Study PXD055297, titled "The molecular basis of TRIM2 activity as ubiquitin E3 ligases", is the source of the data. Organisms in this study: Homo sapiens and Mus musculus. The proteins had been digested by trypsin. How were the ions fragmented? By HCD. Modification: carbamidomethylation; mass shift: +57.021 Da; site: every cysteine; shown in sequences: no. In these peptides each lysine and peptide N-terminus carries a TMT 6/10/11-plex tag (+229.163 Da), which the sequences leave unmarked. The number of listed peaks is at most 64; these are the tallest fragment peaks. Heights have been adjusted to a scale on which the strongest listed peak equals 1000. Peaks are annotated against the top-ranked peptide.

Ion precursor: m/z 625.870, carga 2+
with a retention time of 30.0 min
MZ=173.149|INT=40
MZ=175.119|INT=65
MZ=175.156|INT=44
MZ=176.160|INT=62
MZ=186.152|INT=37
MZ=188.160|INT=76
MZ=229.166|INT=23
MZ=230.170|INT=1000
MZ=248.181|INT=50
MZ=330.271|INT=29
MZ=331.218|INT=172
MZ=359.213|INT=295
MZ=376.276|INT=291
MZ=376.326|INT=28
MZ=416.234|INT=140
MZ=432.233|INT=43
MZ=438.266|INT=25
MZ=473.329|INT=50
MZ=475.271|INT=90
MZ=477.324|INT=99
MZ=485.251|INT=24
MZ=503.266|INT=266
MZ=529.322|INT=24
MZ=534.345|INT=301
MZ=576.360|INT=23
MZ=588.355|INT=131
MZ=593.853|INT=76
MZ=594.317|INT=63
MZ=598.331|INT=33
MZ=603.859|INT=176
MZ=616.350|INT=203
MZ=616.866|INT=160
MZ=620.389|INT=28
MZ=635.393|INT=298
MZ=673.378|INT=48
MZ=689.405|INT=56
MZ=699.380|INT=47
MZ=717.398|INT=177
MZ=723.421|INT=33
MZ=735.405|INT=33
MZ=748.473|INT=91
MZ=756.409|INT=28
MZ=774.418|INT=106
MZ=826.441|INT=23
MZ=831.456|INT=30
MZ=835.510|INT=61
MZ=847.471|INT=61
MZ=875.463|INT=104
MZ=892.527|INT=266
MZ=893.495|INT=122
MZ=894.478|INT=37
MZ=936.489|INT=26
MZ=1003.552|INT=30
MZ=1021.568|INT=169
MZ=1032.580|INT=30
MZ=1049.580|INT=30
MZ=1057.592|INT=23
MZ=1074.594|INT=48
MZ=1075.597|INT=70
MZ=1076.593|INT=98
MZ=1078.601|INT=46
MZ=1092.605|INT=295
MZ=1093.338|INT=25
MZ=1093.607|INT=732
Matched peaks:
| m/z | ion |
|---|---|
| 376.276 | y1 |
| 477.324 | y2 |
| 534.345 | y3 |
| 635.393 | y4 |
| 748.473 | y5 |
| 835.510 | y6 |
| 892.527 | y7 |
| 359.213 | b1 |
| 416.234 | b2 |
| 503.266 | b3 |
| 616.350 | b4 |
| 717.398 | b5 |
| 774.418 | b6 |
| 875.463 | b7 |
| 485.251 | b3-18 |
| 756.409 | b6-18 |
| 331.218 | a1 |
| 475.271 | a3 |
| 588.355 | a4 |
| 689.405 | a5 |
| 847.471 | a7 |
| 616.866 | precursor-18^2 |
| 230.170 | cleaved tag |
Ranking: {"EGSLTGTK": 0.99}
Bond coverage: 7 of 7